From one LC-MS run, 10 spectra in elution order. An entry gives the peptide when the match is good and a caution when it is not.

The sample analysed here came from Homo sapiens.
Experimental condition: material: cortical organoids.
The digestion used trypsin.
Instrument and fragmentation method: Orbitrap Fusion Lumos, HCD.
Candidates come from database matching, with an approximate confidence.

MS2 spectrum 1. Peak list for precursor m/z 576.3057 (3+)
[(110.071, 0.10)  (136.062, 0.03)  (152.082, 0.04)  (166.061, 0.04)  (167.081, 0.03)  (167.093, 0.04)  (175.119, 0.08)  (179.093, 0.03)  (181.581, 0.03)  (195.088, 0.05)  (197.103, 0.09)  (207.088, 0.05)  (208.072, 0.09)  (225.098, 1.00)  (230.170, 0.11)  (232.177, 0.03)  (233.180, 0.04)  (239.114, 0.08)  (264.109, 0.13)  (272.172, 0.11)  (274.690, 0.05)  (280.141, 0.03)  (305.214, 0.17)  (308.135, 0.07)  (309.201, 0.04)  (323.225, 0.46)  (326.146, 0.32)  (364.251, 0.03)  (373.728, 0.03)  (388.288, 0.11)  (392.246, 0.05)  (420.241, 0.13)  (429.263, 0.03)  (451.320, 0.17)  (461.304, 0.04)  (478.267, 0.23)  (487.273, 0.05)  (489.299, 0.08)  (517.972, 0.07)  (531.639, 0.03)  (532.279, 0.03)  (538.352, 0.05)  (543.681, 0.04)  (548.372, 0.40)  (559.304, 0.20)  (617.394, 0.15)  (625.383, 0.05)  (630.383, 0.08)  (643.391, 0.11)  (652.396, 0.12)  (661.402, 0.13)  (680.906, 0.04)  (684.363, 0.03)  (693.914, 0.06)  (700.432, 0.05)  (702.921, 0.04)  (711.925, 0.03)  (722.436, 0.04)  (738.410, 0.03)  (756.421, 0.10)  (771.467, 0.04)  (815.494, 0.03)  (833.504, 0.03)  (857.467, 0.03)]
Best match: (tmtpro)-SHTPSPTS(ph)PK(tmtpro) (70%); else (tmtpro)-SHT(ph)PSPTSPK(tmtpro) (20%); else (tmtpro)-SHTPS(ph)PTSPK(tmtpro) (5%)
Protein's organism: Homo sapiens
Explained peaks for the first candidate:
y2: 548.372
intact tag: 305.214
y1: 451.320
y3-H3PO4: 617.394
immonium H: 110.071
y2++: 274.690
b1: 392.246
y3-H3PO4++: 309.201
y5-H3PO4: 815.494
a1: 364.251

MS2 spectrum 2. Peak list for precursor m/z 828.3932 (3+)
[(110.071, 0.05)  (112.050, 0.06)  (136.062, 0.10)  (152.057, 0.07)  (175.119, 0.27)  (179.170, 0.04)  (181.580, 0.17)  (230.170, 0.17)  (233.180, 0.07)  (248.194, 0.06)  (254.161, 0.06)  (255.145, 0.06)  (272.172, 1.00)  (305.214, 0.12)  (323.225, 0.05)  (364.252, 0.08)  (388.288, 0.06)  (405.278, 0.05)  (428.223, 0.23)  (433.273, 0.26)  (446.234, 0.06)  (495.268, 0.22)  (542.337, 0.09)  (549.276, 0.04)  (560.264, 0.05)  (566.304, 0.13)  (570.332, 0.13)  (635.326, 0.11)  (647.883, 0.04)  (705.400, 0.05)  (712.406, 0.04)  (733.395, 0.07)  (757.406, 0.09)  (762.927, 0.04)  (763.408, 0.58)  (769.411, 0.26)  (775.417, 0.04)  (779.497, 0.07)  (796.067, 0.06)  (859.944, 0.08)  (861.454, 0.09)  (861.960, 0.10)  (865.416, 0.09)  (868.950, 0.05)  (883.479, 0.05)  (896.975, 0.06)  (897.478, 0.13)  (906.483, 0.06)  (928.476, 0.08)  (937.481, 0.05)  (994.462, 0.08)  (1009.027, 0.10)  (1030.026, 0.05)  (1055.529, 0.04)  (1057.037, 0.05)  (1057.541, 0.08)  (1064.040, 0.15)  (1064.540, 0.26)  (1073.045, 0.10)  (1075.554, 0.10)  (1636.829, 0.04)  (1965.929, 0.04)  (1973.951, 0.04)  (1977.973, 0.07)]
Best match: (tmtpro)-QHYQK(tmtpro)ETES(ph)APGS(ph)PR (70%); else (tmtpro)-QHYQK(tmtpro)ET(ph)ESAPGS(ph)PR (30%)
Protein's organism: Homo sapiens
Explained peaks for the first candidate:
y2: 272.172
y1: 175.119
b1: 433.273
y5-H3PO4: 495.268
b2: 570.332
y6-H3PO4: 566.304
intact tag: 305.214
b4: 861.454
a2: 542.337
b3: 733.395
y2-H2O: 254.161
b10-H3PO4++: 896.975
y2-NH3: 255.145
immonium H: 110.071
a3: 705.400
a1: 405.278

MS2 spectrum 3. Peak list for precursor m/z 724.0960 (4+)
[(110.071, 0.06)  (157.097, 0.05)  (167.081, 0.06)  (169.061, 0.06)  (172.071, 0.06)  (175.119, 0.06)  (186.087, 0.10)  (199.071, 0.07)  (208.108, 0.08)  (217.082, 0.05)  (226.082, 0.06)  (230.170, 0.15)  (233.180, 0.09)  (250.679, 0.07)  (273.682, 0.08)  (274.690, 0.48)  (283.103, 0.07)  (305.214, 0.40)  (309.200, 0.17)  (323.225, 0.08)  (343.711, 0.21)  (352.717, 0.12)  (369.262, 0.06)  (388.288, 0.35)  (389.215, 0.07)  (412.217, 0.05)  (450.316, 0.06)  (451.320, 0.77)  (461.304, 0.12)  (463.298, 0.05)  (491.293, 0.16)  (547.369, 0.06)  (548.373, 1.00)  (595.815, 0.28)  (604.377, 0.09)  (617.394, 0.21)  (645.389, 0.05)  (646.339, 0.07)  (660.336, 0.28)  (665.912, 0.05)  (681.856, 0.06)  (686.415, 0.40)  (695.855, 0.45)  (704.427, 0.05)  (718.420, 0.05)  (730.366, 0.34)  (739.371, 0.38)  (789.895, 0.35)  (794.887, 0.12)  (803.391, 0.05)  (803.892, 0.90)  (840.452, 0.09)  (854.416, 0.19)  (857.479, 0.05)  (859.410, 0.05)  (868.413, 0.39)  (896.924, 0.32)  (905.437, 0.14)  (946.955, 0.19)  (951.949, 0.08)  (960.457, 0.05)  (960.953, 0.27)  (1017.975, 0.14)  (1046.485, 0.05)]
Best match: (tmtpro)-WLNSGRGDEASEEGQNGSS(ph)PK(tmtpro) (99%)
Mods: a TMTpro tag on the N-terminus, phosphorylation on S19 and a TMTpro tag on K21; Intensity explained: 68%; Bond coverage: 15 of 20; Protein's organism: Homo sapiens
Explained peaks:
y2: 548.373
b12++: 803.892
y1: 451.320
y2++: 274.690
b10++: 695.855
intact tag: 305.214
b13++: 868.413
b11++: 739.371
b11-H2O++: 730.366
b14++: 896.924
b8++: 595.815
b9++: 660.336
b15++: 960.953
y3-H3PO4: 617.394
y3-H3PO4++: 309.200
b1: 491.293
b16++: 1017.975
b12-H2O++: 794.887
y4-H3PO4++: 352.717
int GQ: 186.087
b2: 604.377
b15-H2O++: 951.949
int SE-H2O: 199.071
int NG: 172.071
int SE: 217.082
y4-H3PO4: 704.427
b3: 718.420
b17++: 1046.485
y13-H3PO4++: 803.391
a1: 463.298

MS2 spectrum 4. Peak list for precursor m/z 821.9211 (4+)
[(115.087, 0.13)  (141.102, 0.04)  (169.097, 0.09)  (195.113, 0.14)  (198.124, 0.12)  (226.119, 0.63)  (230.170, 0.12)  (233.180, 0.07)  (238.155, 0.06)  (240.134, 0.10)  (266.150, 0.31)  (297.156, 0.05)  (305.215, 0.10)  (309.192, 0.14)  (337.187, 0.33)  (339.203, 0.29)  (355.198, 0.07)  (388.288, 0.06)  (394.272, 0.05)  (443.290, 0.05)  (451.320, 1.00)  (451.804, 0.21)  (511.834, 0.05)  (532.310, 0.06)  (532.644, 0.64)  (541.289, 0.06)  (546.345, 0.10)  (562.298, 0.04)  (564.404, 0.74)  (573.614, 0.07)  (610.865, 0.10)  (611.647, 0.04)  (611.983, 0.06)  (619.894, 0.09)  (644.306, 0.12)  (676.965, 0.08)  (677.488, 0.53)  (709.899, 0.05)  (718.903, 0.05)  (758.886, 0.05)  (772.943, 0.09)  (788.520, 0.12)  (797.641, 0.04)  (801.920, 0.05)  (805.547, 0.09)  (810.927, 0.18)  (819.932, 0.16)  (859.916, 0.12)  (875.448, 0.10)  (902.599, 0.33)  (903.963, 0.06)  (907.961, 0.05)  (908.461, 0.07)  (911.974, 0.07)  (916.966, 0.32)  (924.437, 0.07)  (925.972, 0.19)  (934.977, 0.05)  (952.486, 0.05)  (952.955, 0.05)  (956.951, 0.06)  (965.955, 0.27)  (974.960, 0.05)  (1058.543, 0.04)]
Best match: (tmtpro)-K(tmtpro)RES(ph)ESES(ph)DETPPAAPQLIK(tmtpro) (50%); else (tmtpro)-K(tmtpro)RES(ph)ES(ph)ESDETPPAAPQLIK(tmtpro) (40%); else (tmtpro)-K(tmtpro)RES(ph)ESESDET(ph)PPAAPQLIK(tmtpro) (5%)
Protein's organism: Homo sapiens
Explained peaks for the first candidate:
y1: 451.320
y2: 564.404
y3: 677.488
y5: 902.599
int PPAA: 337.187
int PPA: 266.150
int PQL: 339.203
y5++: 451.804
b9-H3PO4++: 859.916
y4-NH3: 788.520
b5-H3PO4++: 610.865
intact tag: 305.215
b4-H3PO4++: 546.345
int PAA: 240.134
y9++: 619.894
y4: 805.547
b10-H3PO4++: 924.437
y5-NH3++: 443.290
b3++: 511.834
int APQ: 297.156
b7-H2O++: 758.886
b11-H3PO4++: 974.960
b7-H3PO4++: 718.903
int PPAAPQ: 562.298

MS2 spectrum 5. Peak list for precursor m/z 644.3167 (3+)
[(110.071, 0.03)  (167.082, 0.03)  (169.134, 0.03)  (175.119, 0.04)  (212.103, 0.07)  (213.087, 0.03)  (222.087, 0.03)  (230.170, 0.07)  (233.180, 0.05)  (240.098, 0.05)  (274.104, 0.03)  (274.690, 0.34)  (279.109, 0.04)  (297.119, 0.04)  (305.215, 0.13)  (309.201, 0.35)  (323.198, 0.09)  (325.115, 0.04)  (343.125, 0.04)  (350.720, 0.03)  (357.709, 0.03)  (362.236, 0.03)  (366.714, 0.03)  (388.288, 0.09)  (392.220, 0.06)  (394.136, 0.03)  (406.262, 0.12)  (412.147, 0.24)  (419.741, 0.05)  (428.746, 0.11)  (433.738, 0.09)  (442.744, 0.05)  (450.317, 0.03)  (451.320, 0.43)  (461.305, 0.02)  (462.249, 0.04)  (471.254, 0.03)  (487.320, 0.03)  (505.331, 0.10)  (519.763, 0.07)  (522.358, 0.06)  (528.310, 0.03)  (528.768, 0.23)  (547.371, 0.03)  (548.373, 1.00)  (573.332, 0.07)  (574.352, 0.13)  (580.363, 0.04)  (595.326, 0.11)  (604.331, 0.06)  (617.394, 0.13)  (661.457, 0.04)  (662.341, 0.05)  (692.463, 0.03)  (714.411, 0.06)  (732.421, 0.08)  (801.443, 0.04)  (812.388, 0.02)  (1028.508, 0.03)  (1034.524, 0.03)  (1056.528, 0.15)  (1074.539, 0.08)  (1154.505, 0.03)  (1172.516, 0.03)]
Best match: (tmtpro)-TVS(ph)ASST(ph)GDLPK(tmtpro) (55%); else (tmtpro)-TVS(ph)ASS(ph)TGDLPK(tmtpro) (40%)
Protein's organism: Homo sapiens
Explained peaks for the first candidate:
y2: 548.373
y1: 451.320
y2++: 274.690
intact tag: 305.215
b3-H3PO4: 574.352
b1: 406.262
b2: 505.331
b5-H3PO4: 732.421
y3: 661.457
b9-H3PO4: 1172.516
b2-H2O: 487.320
b5-H2O: 812.388

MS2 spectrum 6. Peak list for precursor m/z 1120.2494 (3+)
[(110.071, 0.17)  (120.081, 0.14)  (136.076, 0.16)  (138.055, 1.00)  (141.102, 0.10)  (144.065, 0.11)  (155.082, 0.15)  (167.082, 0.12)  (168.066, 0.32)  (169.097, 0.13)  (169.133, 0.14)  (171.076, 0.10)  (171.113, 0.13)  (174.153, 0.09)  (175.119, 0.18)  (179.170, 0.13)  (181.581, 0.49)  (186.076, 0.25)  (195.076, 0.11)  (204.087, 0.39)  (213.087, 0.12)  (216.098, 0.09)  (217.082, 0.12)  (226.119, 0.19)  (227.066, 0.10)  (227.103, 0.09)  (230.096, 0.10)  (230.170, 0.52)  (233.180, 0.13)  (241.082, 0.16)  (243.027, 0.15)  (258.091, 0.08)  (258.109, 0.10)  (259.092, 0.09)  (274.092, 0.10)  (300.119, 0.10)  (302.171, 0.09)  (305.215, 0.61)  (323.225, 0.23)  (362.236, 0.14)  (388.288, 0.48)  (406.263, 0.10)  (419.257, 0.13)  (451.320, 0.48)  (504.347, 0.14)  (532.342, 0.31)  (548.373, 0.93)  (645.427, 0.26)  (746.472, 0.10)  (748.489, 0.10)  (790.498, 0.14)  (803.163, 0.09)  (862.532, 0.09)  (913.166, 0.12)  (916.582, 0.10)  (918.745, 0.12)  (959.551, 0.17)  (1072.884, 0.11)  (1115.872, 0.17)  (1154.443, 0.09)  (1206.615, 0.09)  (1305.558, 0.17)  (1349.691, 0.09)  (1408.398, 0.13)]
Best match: (tmtpro)-GGLLTSEEDSGFSTS(ph)PK(tmtpro)DNSLPK(tmtpro) (35%); else (tmtpro)-GGLLTSEEDS(ph)GFSTSPK(tmtpro)DNSLPK(tmtpro) (20%); else (tmtpro)-GGLLTS(ph)EEDSGFSTSPK(tmtpro)DNSLPK(tmtpro) (15%); else (tmtpro)-GGLLTSEEDSGFS(ph)TSPK(tmtpro)DNSLPK(tmtpro) (10%)
Explained peaks for the first candidate:
y2: 548.373
intact tag: 305.215
y1: 451.320
b3: 532.342
b4: 645.427
y6-H2O: 959.551
b1: 362.236
immonium F: 120.081
a3: 504.347
b2: 419.257
b5: 746.472
y4: 748.489
b9: 1206.615
y5: 862.532
int LTS: 302.171

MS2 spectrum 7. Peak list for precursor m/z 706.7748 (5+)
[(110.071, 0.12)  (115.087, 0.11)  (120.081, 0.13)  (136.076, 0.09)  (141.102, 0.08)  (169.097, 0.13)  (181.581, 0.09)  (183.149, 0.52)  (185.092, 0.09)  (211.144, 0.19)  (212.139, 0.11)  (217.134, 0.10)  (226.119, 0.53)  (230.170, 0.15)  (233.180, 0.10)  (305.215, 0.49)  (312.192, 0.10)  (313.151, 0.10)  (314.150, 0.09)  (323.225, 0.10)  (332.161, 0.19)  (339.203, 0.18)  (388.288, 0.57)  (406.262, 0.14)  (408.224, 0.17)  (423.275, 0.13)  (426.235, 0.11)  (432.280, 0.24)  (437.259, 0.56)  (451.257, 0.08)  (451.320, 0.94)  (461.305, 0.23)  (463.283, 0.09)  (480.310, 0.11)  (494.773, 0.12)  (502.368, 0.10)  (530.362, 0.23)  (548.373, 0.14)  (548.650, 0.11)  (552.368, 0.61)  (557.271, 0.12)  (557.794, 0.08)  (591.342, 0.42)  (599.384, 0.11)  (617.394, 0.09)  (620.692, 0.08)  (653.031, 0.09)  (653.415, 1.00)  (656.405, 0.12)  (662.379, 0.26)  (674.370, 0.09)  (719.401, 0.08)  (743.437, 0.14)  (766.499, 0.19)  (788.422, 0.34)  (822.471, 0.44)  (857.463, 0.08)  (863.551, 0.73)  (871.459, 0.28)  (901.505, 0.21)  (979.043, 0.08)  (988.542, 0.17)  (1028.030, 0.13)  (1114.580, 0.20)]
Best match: (tmtpro)-TGQAGS(ph)LSGS(ph)PK(tmtpro)PFSPQLSAPITTK(tmtpro) (85%); else (tmtpro)-TGQAGS(ph)LSGSPK(tmtpro)PFS(ph)PQLSAPITTK(tmtpro) (10%)
Mods: a TMTpro tag on the N-terminus, phosphorylation on S6, phosphorylation on S10, a TMTpro tag on K12 and a TMTpro tag on K25; Intensity explained: 66%; Bond coverage: 10 of 24; Protein's organism: Homo sapiens
Explained peaks for the first candidate:
y3: 653.415
y1: 451.320
y5: 863.551
y2: 552.368
int PQ: 226.119
int PI-CO: 183.149
intact tag: 305.215
b3: 591.342
b6-H3PO4: 788.422
b12-H3PO4++: 871.459
b4: 662.379
y5++: 432.280
int PK(tmtpro): 530.362
b7-H3PO4: 901.505
int PI: 211.144
int PFS: 332.161
y4: 766.499
int PQL: 339.203
b8-H3PO4: 988.542
b1: 406.262
immonium F: 120.081
int AP: 169.097
y5-H2O++: 423.275
int PFSPQ: 557.271
int SPQL: 426.235
int PK(tmtpro)-CO: 502.368
int SPQ: 313.151
int PIT: 312.192
int SP: 185.092
int PFS-H2O: 314.150
b2: 463.283
b5: 719.401
int AP-CO: 141.102

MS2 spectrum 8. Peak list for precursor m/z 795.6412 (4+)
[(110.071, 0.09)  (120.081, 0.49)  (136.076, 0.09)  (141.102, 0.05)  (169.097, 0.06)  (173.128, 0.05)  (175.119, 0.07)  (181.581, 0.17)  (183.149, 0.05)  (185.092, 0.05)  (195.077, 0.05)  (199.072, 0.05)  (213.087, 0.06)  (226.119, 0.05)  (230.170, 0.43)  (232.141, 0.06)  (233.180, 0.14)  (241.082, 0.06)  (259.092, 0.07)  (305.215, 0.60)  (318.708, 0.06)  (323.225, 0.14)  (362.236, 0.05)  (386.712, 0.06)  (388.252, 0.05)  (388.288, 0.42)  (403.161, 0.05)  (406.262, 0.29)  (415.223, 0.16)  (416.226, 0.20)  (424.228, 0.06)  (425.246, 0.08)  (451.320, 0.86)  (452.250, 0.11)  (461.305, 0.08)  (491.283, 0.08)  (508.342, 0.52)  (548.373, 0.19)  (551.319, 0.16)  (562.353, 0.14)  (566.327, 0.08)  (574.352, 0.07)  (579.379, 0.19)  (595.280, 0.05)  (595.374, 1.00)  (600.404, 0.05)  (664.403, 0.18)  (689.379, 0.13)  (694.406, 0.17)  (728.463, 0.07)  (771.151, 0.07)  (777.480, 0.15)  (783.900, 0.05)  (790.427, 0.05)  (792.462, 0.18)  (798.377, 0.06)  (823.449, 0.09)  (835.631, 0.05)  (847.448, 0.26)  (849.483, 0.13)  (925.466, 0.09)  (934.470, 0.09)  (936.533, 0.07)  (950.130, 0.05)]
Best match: (tmtpro)-M(ox)VIQGPSS(ph)PQGEAM(ox)VTDVLEDQK(tmtpro) (65%); else (tmtpro)-M(ox)VIQGPS(ph)SPQGEAM(ox)VTDVLEDQK(tmtpro) (20%)
Protein's organism: Homo sapiens
Explained peaks for the first candidate:
y1: 451.320
intact tag: 305.215
y2: 579.379
b3: 664.403
b4: 792.462
y3: 694.406
b2: 551.319
int VTDV: 415.223
y2-NH3: 562.353
b5: 849.483
b1: 452.250
y4: 823.449
b4-CH4SO: 728.463
y5: 936.533
prec-H3PO4++++: 771.151
b3-CH4SO: 600.404

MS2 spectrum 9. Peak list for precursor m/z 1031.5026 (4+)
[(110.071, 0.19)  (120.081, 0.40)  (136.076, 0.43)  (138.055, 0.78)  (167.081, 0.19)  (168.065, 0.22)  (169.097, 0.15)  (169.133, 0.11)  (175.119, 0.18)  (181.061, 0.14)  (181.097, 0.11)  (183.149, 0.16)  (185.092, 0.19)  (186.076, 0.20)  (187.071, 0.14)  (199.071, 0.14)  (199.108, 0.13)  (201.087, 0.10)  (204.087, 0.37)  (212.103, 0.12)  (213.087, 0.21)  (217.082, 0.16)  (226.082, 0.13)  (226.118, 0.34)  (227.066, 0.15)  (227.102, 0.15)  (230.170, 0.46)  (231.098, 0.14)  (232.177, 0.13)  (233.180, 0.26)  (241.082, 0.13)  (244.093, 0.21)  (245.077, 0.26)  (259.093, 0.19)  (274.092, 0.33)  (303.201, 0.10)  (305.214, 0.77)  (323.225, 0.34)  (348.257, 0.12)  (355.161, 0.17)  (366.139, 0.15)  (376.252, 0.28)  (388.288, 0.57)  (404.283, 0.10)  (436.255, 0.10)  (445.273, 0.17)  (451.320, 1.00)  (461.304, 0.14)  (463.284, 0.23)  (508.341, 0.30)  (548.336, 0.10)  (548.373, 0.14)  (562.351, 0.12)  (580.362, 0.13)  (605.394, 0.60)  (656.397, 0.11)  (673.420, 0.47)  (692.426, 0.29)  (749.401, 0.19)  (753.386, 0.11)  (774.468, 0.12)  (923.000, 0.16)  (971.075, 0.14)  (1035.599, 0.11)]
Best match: (tmtpro)-ASPITNDGEDEFVPSDGLDK(tmtpro)DEY(ph)TFSPGK(tmtpro) (75%); else (tmtpro)-ASPITNDGEDEFVPS(ph)DGLDK(tmtpro)DEYTFSPGK(tmtpro) (5%)
Explained peaks for the first candidate:
y1: 451.320
intact tag: 305.214
y3: 605.394
b4: 673.420
immonium Y: 136.076
immonium F: 120.081
y2: 508.341
y4: 692.426
b1: 376.252
b2: 463.284
b2-H2O: 445.273
a1: 348.257
b5: 774.468
y3++: 303.201

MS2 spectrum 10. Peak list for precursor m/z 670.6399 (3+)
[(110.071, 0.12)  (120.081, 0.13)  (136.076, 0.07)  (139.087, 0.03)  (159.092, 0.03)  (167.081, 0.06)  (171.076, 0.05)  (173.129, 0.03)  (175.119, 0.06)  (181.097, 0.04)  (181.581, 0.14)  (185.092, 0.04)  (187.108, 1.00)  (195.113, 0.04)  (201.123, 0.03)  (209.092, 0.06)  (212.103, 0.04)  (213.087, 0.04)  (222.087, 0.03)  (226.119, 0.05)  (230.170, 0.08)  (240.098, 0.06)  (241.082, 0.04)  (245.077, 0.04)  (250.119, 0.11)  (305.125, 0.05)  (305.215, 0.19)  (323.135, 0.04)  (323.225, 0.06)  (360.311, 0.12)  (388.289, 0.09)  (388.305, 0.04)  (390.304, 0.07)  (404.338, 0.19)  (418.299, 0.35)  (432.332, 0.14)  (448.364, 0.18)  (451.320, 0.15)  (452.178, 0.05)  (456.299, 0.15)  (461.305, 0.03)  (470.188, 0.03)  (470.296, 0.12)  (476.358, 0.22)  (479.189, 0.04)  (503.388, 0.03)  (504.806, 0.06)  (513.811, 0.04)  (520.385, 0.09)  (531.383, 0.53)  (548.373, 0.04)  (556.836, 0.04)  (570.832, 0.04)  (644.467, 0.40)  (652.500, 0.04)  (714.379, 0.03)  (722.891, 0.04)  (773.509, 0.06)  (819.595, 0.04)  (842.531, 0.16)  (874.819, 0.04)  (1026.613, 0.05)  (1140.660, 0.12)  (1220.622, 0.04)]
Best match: (tmtpro)-LIIES(ph)PSNTSS(ph)TEPA (35%); else (tmtpro)-LIIES(ph)PSNTS(ph)STEPA (30%); else (tmtpro)-LIIES(ph)PSNTSST(ph)EPA (25%); else (tmtpro)-LIIES(ph)PSNT(ph)SSTEPA (10%)
Protein's organism: Homo sapiens
Explained peaks for the first candidate:
y2: 187.108
b2: 531.383
b3: 644.467
b1: 418.299
intact tag: 305.215
b5-H3PO4: 842.531
b8-H3PO4: 1140.660
a1: 390.304
int PS-H2O: 167.081
b4: 773.509
b7-H3PO4: 1026.613
int PS: 185.092
b8-H2O: 1220.622
a2: 503.388